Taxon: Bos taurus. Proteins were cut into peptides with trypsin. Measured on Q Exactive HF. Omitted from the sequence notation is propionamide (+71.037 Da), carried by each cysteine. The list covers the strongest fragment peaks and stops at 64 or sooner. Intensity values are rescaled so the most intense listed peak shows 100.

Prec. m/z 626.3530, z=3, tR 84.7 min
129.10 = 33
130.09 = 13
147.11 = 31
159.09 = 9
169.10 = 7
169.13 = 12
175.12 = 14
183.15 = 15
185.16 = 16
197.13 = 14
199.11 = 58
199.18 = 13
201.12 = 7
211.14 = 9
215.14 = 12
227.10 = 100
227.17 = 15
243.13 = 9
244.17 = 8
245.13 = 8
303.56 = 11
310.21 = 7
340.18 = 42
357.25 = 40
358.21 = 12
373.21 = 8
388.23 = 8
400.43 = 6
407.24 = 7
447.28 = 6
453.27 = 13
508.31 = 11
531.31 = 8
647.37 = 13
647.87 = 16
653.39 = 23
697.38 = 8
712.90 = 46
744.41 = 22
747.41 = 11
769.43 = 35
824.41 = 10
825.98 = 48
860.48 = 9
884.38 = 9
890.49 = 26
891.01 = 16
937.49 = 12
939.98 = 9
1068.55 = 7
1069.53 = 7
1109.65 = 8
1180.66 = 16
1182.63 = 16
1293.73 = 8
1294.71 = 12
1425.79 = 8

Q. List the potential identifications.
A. PELLMLANWRPAQPLK - 99%

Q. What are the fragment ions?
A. 147.11 -> y1 +K | 357.25 -> y3 +PL | 653.39 -> y6 +PAQ | 1180.66 -> y10 | 1293.73 -> y11 +L | 647.37 -> y11(2+) | 712.90 -> y12(2+) +M | 769.43 -> y13(2+) +L | 825.98 -> y14(2+) +L | 890.49 -> y15(2+) +E | 227.10 -> b2 +PE | 340.18 -> b3 +L | 453.27 -> b4 +L | 1068.55 -> b9 | 129.10 -> y1-H2O | 130.09 -> y1-NH3 | 199.11 -> a2 | 169.10 -> int(PA) | 183.15 -> int(PL-CO) | 199.18 -> int(LL-CO) | 211.14 -> int(PL) | 215.14 -> int(EL-CO) | 227.17 -> int(LL) | 243.13 -> int(EL) | 245.13 -> int(LM) | 358.21 -> int(LLM) | 159.09 -> imm W | 647.87 -> y11(2+)+i